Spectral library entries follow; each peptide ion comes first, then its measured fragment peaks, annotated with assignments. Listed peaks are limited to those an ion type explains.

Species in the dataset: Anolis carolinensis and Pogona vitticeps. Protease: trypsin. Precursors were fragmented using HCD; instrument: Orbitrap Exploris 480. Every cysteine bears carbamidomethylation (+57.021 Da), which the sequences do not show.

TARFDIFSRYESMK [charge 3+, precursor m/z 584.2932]
120.081   28 (immonium F)
129.103   71 (y1-18)
130.087   56 (y1-17)
136.076   13 (immonium Y)
145.098   10 (a2)
147.113   57 (y1)
173.092   6 (b2)
278.153   10 (y2)
329.195   4 (b3)
365.184   6 (y3)
524.257   5 (y8^2+)
547.793   13 (b9^2+)
578.287   8 (prec-18^3+)
578.623   17 (prec-17^3+)
580.794   25 (y9^2+)
591.290   52 (b5)
629.328   5 (b10^2+)
638.317   5 (y10^2+)
693.846   62 (b11^2+)
704.375   19 (b6)
711.844   6 (y11^2+)
728.357   24 (b12-18^2+)
737.363   100 (b12^2+)
781.378   10 (y12-17^2+)
793.876   8 (b13-18^2+)
802.882   49 (b13^2+)
900.435   8 (y7)
1030.461   4 (y8-17)
1047.494   4 (y8)
1077.551   4 (b9-17)
How sure: confident, 99%

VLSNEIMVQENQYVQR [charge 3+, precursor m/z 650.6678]
136.076   100 (immonium Y)
175.120   45 (y1)
185.166   83 (a2)
202.083   22 (int. SN)
213.161   22 (b2)
215.140   35 (int. EI-28)
228.135   19 (int. VQ)
243.108   14 (int. NQ)
243.137   14 (int. EI)
258.108   21 (int. QE)
303.178   49 (y2)
331.125   42 (int. SNE)
357.180   17 (int. NEI)
402.248   43 (y3)
444.211   37 (int. LSNE)
523.755   23 (y8-18^2+)
525.267   14 (b5-18)
543.282   38 (b5)
548.287   15 (y4-17)
565.311   79 (y4)
656.357   24 (b6)
693.369   38 (y5)
787.406   34 (b7)
807.411   73 (y6)
919.438   28 (y7-17)
936.461   95 (y7)
1047.494   39 (y8-17)
1064.514   62 (y8)
1163.583   26 (y9)
1294.619   23 (y10)
How sure: confident, 99%

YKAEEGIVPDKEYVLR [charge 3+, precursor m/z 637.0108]
136.076   23 (immonium Y)
143.118   60 (int. GI-28)
171.114   10 (int. GI)
173.093   6 (int. AE-28)
175.120   9 (y1)
201.087   9 (int. AE)
292.167   13 (b2)
387.152   8 (int. AEEG)
404.240   6 (y6^2+)
510.282   49 (y8^2+)
550.336   13 (y4)
559.814   11 (y9^2+)
582.652   13 (y15^3+)
644.863   6 (y11^2+)
678.315   7 (b6)
679.383   16 (y5)
709.395   9 (y12^2+)
773.908   10 (y13^2+)
791.395   23 (b7)
807.472   16 (y6)
809.430   53 (y14^2+)
873.466   6 (y15^2+)
890.453   10 (b8)
922.502   11 (y7)
1019.556   100 (y8)
1118.623   18 (y9)
How sure: confident, 99%

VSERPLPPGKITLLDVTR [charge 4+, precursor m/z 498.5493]
159.113   14 (a2)
175.120   20 (y1)
187.109   14 (b2)
215.140   10 (int. IT)
276.168   14 (y2)
283.178   23 (int. PGK)
285.156   11 (b5^2+)
341.703   10 (b6^2+)
375.235   29 (y3)
380.231   11 (int. PPGK)
390.222   13 (b7^2+)
396.264   14 (int. PGKI)
472.253   16 (b4)
490.266   59 (y4)
603.355   39 (y5)
606.873   32 (y11^2+)
629.870   9 (b12-17^2+)
631.379   27 (y17^3+)
654.394   35 (a6)
655.399   64 (y12^2+)
682.390   100 (b6)
716.430   36 (y6)
779.437   8 (b7)
817.480   92 (y7)
930.573   48 (y8)
How sure: confident, 99%

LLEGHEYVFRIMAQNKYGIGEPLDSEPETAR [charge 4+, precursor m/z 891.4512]
110.072   9 (immonium H)
136.077   16 (immonium Y)
187.072   9 (int. EG)
199.182   45 (a2)
227.177   19 (b2)
287.153   10 (y5^2+)
326.174   12 (int. PLD)
542.250   8 (int. PLDSE)
557.774   69 (y10^2+)
573.302   78 (y5)
679.353   12 (b6)
702.351   10 (y6)
744.887   10 (b12^2+)
745.385   14 (b12^2+ iso1)
789.377   46 (y7)
817.086   20 (b21^3+)
844.431   21 (b14^2+)
849.443   10 (b22^3+)
886.961   10 (prec-18^4+)
901.469   14 (b15^2+)
904.405   56 (y8)
925.466   15 (b24^3+)
965.503   15 (b16^2+)
997.502   10 (b26^3+)
1005.169   8 (y26^3+)
1017.493   21 (y9)
1070.512   12 (b9-18)
1112.876   15 (y29^3+)
1114.541   100 (y10)
1225.134   27 (b21^2+)
1300.601   43 (y12)
1470.711   9 (y14)
1471.703   10 (y14 iso1)
How sure: confident, 99%